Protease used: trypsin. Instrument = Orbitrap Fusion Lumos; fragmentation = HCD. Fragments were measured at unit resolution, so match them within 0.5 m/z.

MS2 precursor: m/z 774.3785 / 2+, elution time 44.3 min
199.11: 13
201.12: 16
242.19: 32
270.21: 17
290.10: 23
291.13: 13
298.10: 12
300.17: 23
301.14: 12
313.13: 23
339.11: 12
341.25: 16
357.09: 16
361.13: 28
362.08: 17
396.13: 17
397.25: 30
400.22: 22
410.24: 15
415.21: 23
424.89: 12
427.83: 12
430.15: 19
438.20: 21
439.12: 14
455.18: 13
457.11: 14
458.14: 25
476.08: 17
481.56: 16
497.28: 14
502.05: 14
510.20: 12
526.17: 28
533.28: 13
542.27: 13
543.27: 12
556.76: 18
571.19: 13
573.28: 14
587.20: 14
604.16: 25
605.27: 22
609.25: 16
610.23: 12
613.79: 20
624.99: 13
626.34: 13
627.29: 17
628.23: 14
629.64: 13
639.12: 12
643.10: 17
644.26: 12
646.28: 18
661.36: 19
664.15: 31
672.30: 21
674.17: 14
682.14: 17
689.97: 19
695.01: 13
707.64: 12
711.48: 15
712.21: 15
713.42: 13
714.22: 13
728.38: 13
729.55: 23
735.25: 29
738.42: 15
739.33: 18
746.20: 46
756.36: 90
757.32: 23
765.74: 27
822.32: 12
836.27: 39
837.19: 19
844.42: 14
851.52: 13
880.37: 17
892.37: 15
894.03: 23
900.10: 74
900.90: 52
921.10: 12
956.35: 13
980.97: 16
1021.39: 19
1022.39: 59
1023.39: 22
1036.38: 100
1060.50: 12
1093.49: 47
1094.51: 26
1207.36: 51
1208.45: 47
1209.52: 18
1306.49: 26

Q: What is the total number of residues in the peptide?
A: 14 residues in total.

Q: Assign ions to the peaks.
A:
m/z 300.17: y2
m/z 664.15: y5
m/z 735.25: y6
m/z 836.27: y7
m/z 1022.39: y8
m/z 1093.49: y9
m/z 1207.36: y10
m/z 1306.49: y11
m/z 242.19: b3
m/z 341.25: b4
m/z 455.18: b5
m/z 526.17: b6
m/z 712.21: b7
m/z 438.20: b5-NH3
m/z 313.13: a4
m/z 837.19: y7 isotope
m/z 1023.39: y8 isotope
m/z 1094.51: y9 isotope
m/z 1208.45: y10 isotope

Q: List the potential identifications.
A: AGIVNAWTASNYDR[+10.0083]
Estimated confidence: high, 99%
Could also be: none

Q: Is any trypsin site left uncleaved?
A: Missed sites: 0.

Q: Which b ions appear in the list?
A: b3, b4, b5, b6 and b7.

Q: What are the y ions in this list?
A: y2, y5, y6, y7, y8, y9, y10 and y11.

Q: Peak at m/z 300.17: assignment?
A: m/z 300.17 is due to y2, that is, the last 2 residues (DR), charge 1+.